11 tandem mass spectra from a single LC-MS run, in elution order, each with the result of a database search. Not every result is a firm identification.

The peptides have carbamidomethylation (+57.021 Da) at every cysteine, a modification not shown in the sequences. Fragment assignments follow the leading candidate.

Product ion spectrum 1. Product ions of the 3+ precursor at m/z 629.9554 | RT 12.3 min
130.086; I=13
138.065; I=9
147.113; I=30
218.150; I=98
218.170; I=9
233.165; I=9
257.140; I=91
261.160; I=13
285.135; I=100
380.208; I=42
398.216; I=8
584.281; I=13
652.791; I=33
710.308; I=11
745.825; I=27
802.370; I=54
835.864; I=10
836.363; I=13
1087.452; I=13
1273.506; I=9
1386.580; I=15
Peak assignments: {"b2": 285.135, "y2": 218.150, "a2": 257.140, "y16(2+)": 802.370, "b3-H2O": 380.208, "y13(2+)": 652.791, "y1": 147.113, "y15(2+)": 745.825, "b5": 584.281, "int(FL)": 261.160, "b16(2+) iso1": 836.363, "y1-NH3": 130.086, "y14(2+)": 710.308, "b16(2+)": 835.864, "int(FL-CO)": 233.165, "b3": 398.216}
Likeliest peptide: HFLADGGTENGRDQGDAK - fairly high
Monoisotopic mass: 1886.8507 Da
Explained intensity: 91%
Bonds covered: 6 of 17
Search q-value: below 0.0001

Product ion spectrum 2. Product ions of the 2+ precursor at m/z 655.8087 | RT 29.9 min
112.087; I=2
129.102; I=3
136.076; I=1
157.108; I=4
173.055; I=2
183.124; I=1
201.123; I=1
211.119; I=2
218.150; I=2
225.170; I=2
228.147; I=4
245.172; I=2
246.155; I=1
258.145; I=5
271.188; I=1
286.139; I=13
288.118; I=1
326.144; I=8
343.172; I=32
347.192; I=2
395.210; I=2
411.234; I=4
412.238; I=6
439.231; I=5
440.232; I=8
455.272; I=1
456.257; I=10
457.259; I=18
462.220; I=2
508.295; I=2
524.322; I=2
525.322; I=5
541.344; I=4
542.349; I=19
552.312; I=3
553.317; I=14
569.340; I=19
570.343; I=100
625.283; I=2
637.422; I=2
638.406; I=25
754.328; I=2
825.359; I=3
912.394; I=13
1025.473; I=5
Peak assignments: {"b3": 286.139, "y8": 912.394, "a3": 258.145, "y9": 1025.473, "y7": 825.359, "y1-H2O": 129.102, "b2": 173.055, "y6": 754.328, "y5": 625.283, "y4": 462.220, "y3": 347.192, "y2": 218.150, "Y immonium": 136.076, "y2-NH3": 201.123}
Likeliest peptide: DGLISAEYDEAK - fairly high
Monoisotopic mass: 1309.6038 Da
Explained intensity: 15%
Bonds covered: 9 of 11
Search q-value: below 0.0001

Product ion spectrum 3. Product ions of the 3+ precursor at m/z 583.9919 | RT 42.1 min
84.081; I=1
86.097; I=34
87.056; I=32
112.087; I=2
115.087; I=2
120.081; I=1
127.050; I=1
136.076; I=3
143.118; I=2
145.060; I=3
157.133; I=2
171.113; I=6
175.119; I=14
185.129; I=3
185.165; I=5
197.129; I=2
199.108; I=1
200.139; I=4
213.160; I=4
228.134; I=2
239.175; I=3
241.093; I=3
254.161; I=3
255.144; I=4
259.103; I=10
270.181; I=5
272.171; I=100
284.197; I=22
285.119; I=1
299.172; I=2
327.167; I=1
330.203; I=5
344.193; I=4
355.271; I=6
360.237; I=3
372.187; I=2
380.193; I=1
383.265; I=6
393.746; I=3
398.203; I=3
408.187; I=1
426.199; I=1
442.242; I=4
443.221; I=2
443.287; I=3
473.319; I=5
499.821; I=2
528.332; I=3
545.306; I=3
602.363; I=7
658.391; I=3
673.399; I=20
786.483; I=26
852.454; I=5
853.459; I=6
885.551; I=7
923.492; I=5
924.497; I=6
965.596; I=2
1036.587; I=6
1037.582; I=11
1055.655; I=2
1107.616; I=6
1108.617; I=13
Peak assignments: {"y2": 272.171, "L/I immonium": 86.097, "N immonium": 87.056, "y1": 175.119, "b3": 259.103, "y2-NH3": 255.144, "int(DVAR)": 442.242, "a4": 344.193, "b3-H2O": 241.093, "y2-H2O": 254.161, "b2": 145.060, "R-NH3 immonium": 112.087, "int(NLA)": 299.172, "b5": 443.221, "b4": 372.187, "b2-H2O": 127.050, "b5-NH3": 426.199}
Likeliest peptide: GSNLALAPVVDVARDPR - fairly high
Monoisotopic mass: 1748.9533 Da
Explained intensity: 47%
Bonds covered: 6 of 16
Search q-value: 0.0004

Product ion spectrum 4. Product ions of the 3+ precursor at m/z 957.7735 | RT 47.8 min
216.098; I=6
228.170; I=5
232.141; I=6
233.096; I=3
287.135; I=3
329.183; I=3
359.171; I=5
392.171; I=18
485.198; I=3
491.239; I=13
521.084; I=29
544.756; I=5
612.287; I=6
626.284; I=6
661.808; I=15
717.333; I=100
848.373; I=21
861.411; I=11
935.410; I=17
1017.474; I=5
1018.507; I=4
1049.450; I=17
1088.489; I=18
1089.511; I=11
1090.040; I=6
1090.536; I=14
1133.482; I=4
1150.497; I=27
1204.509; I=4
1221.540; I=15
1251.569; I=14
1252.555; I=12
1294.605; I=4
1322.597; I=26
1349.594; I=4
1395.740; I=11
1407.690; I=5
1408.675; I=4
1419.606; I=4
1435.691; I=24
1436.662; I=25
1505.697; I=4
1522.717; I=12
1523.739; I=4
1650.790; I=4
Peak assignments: {"y6": 717.333, "y10": 1150.497, "b12": 1322.597, "b13": 1435.691, "y7": 848.373, "y3": 392.171, "y9": 1049.450, "y8": 935.410, "y11": 1221.540, "b12(2+)": 661.808, "b11": 1251.569, "y4": 491.239, "b14": 1522.717, "b16(2+)": 861.411, "int(SQ)": 216.098, "b11(2+)": 626.284, "y2": 232.141, "y6(2+)": 359.171, "b10(2+)": 544.756, "b9": 1017.474, "a13": 1407.690, "y13-NH3": 1419.606, "b15": 1650.790, "a12": 1294.605, "y10-NH3": 1133.482, "b14-NH3": 1505.697, "y11-NH3": 1204.509, "y12": 1349.594, "int(LSQ)": 329.183, "int(SQA)": 287.135, "b2": 233.096}
Likeliest peptide: MTAEGRLEEAYALSQATNSMPEVCGR - high
Monoisotopic mass: 2870.2997 Da
Explained intensity: 73%
Bonds covered: 16 of 25
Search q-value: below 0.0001

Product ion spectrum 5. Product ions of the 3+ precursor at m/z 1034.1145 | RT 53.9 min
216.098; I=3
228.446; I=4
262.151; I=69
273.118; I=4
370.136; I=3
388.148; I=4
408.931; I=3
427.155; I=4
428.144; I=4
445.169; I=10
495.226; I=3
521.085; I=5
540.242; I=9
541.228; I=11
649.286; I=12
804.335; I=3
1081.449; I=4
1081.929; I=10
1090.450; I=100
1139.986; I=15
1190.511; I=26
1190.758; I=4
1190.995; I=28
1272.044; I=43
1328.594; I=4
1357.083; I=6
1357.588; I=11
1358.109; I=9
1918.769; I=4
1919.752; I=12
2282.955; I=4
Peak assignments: {"y19(2+)": 1090.450, "y2": 262.151, "y22(2+)": 1272.044, "y21(2+)": 1190.511, "y20(2+)": 1139.986, "y6": 649.286, "y24(2+) iso1": 1357.588, "b6-NH3": 541.228, "y19-NH3(2+)": 1081.929, "b5": 445.169, "b6-H2O": 540.242, "y24(2+)": 1357.083, "b5-NH3": 428.144, "b5-H2O": 427.155, "int(NTG)": 273.118, "b4": 388.148, "y23(2+)": 1328.594, "y19-H2O(2+)": 1081.449, "b4-H2O": 370.136, "y4-NH3(2+)": 216.098}
Likeliest peptide: GDNTGIYTVPAGCYFFMGDNRDNSADSR - fairly high
Monoisotopic mass: 3099.3087 Da
Explained intensity: 81%
Bonds covered: 8 of 27
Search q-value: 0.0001

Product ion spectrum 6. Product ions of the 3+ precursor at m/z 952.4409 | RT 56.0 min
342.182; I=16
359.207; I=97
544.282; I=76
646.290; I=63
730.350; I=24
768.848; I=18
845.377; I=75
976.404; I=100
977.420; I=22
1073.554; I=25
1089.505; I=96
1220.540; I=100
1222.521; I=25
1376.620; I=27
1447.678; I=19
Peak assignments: {"y9": 976.404, "y11": 1220.540, "y3": 359.207, "y10": 1089.505, "y5": 544.282, "y8": 845.377, "b12-H2O(2+)": 646.290, "y13": 1376.620, "y7": 730.350, "y14": 1447.678, "b15(2+)": 768.848, "y3-NH3": 342.182}
Likeliest peptide: TPLEHGGETWNSVAGVMLMDADGQPSR - fairly high
Monoisotopic mass: 2854.3014 Da
Explained intensity: 91%
Bonds covered: 10 of 26
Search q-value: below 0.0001

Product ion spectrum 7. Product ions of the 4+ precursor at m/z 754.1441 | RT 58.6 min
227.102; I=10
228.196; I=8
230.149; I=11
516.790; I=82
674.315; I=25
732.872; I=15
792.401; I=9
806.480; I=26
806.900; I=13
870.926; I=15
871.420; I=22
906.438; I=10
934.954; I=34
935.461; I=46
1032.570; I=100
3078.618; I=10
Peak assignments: {"y9": 1032.570, "y9(2+)": 516.790, "b17(2+) iso1": 935.461, "b17(2+)": 934.954, "y7": 806.480, "int(PESFNV)": 674.315, "b13(2+)": 732.872, "b15(2+)": 870.926, "b2": 230.149, "b16(2+)": 906.438, "int(PE)": 227.102}
Likeliest peptide: TKVYESIVRGDDTFEAGIPESFNVLVK - fairly high
Monoisotopic mass: 3012.5444 Da
Explained intensity: 86%
Bonds covered: 7 of 26
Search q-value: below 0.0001

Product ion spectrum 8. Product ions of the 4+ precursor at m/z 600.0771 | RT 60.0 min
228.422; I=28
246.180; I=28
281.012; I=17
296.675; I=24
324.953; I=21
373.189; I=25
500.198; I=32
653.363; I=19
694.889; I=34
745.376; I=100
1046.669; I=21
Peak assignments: {"y7": 745.376, "b14-H2O(2+)": 694.889, "int(PEGTD)": 500.198, "y2": 246.180, "y7(2+)": 373.189, "b13(2+)": 653.363}
Likeliest peptide: GKGPFVVIAAHLDTVFPEGTDVK - low

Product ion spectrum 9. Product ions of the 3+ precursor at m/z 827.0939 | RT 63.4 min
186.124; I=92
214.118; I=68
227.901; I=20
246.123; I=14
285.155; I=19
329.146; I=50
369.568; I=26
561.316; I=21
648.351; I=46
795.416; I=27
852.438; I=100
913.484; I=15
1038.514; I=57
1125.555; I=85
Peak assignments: {"y8": 852.438, "a2": 186.124, "y10": 1125.555, "b2": 214.118, "y9": 1038.514, "b3": 329.146, "y6": 648.351, "y7": 795.416, "y5": 561.316}
Likeliest peptide: NVDIGVVSKEEAISWGFSGVMVR - fairly high
Monoisotopic mass: 2478.2577 Da
Explained intensity: 85%
Bonds covered: 8 of 22
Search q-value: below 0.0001

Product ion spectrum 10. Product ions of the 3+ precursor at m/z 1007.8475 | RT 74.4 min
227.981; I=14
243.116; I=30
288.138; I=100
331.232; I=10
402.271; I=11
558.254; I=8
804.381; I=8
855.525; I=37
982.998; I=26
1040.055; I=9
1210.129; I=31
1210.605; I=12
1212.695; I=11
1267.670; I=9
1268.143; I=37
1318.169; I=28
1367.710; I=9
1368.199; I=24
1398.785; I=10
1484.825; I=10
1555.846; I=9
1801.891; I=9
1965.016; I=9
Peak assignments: {"b3": 288.138, "y9": 855.525, "y24(2+)": 1210.129, "y26(2+)": 1318.169, "y19(2+)": 982.998, "y12": 1212.695, "y4": 402.271, "y15": 1484.825, "y3": 331.232, "y19": 1965.016, "y16": 1555.846, "y27(2+)": 1367.710}
Likeliest peptide: GMVVTDGGNLIYDMASGKIEDPTALAAALK - fairly high
Monoisotopic mass: 3020.5199 Da
Explained intensity: 63%
Bonds covered: 10 of 29
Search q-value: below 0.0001

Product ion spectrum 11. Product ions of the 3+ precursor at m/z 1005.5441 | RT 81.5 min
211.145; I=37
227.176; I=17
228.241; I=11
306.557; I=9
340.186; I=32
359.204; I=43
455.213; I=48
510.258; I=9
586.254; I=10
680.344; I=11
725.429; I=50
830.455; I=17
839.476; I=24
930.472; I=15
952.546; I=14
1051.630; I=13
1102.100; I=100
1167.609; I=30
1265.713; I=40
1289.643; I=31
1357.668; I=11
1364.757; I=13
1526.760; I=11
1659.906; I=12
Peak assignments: {"y21(2+)": 1102.100, "y7": 725.429, "int(PIED)": 455.213, "y3": 359.204, "y12": 1265.713, "int(LP)": 211.145, "int(PIE)": 340.186, "y24(2+)": 1289.643, "y22(2+)": 1167.609, "y8": 839.476, "b2": 227.176, "y16(2+)": 830.455, "y9": 952.546, "y10": 1051.630, "y16": 1659.906, "int(PIEDM)": 586.254}
Likeliest peptide: ILPIEDMPFLADGTHVDVVLNPLGVPSR - fairly high
Monoisotopic mass: 3013.5947 Da
Explained intensity: 85%
Bonds covered: 11 of 27
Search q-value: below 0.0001

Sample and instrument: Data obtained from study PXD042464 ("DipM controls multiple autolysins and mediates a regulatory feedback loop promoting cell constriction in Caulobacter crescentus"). Organism of origin: Caulobacter vibrioides. The peptides result from digestion with trypsin. Run on Q Exactive Plus, fragmented with HCD.